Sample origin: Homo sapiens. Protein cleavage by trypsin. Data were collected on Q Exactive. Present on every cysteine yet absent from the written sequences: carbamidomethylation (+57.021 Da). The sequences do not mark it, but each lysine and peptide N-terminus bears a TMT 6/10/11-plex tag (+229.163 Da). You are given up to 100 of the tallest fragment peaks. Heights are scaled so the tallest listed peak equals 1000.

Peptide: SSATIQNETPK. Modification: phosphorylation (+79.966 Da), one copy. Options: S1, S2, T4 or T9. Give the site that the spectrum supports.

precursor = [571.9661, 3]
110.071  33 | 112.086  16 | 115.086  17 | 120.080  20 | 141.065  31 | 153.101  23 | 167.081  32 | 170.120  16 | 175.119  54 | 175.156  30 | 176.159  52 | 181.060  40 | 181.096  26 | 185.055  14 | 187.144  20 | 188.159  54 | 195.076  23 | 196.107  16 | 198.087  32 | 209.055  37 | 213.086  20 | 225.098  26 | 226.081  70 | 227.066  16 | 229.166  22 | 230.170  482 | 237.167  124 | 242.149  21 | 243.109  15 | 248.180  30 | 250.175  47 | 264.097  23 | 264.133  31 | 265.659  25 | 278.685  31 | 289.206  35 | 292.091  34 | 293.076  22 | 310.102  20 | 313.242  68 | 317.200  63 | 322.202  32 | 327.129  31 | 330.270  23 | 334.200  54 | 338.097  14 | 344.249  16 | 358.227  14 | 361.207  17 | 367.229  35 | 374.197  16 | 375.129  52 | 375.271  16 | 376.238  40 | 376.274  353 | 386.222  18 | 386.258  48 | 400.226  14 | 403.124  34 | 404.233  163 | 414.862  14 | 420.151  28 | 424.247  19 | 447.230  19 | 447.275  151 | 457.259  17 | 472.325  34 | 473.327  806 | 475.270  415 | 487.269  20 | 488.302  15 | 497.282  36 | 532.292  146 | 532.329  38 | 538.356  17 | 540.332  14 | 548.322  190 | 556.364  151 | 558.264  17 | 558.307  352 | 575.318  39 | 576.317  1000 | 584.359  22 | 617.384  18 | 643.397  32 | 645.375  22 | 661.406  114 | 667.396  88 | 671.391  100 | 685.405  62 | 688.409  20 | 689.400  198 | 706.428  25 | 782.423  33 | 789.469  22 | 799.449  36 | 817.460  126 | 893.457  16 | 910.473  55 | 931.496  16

Compatible with b4 at 576.317, b5 at 689.400 and b7 at 931.496: T9. Not compatible: T4. A modification at T9 accounts for b3 at 475.270, b4 at 576.317 and b5 at 689.400, whereas one at S2 does not. ion(s): b3 at 475.270, b4 at 576.317 and b5 at 689.400 | fits: T9 | does not fit: S1. With the modification at T9, the peptide reads SSATIQNET[Phospho]PK.

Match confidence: 0.99
Ion assignments:
ion	m/z
tag ion	230.170
y2++	237.167
IQ internal	242.149
QN internal	243.109
y3-H3PO4++	278.685
a1	289.206
b1	317.200
a2	376.238
y1	376.274
b2-H2O	386.222
y5-H3PO4++	400.226
b2	404.233
a3	447.275
b3-H2O	457.259
y2	473.327
b3	475.270
a4	548.322
y3-H3PO4	556.364
b4-H2O	558.307
b4	576.317
a5	661.406
b5-H2O	671.391
y4-H3PO4	685.405
b5	689.400
a6	789.469
b6-H2O	799.449
b6	817.460
b7	931.496